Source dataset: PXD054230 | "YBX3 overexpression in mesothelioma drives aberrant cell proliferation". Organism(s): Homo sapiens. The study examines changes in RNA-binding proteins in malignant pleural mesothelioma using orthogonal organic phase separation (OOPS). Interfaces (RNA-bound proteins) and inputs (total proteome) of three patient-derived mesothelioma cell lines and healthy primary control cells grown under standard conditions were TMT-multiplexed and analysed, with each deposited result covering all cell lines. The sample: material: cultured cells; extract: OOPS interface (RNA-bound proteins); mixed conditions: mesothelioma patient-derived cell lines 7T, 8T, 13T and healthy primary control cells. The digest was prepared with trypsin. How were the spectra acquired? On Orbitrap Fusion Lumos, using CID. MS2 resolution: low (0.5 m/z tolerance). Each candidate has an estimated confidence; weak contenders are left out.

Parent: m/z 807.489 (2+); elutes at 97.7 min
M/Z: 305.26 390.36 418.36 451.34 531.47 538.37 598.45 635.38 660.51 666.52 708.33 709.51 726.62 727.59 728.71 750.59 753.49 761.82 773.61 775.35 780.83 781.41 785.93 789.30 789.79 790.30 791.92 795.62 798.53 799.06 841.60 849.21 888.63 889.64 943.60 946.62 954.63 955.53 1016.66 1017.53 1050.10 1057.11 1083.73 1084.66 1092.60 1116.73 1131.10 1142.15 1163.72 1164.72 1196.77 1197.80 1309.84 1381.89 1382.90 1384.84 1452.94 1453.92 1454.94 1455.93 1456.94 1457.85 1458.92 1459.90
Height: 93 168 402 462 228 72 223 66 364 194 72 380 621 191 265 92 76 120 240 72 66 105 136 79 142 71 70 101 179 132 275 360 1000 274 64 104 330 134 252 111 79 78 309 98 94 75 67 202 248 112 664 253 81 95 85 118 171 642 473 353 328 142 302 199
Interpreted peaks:
451.34 y1
598.45 y2
726.62 y3
841.60 y4
954.63 y5
1083.73 y6
1196.77 y7
418.36 b1
531.47 b2
660.51 b3
773.61 b4
888.63 b5
1016.66 b6
1163.72 b7
709.51 y3-NH3
390.36 a1
798.53 prec-H2O++
727.59 y3 isotope
889.64 b5 isotope
955.53 y5 isotope
1017.53 b6 isotope
1084.66 y6 isotope
1164.72 b7 isotope
1197.80 y7 isotope
Candidate peptides: {"[TMTpro]-ILELDQFK[TMTpro]": 0.99}
Mods: a TMTpro tag on the N-terminus and a TMTpro tag on K8; Share of listed intensity explained: 55%; Precursor neutral mass: 1612.963 Da; Residues the ladder does not order: none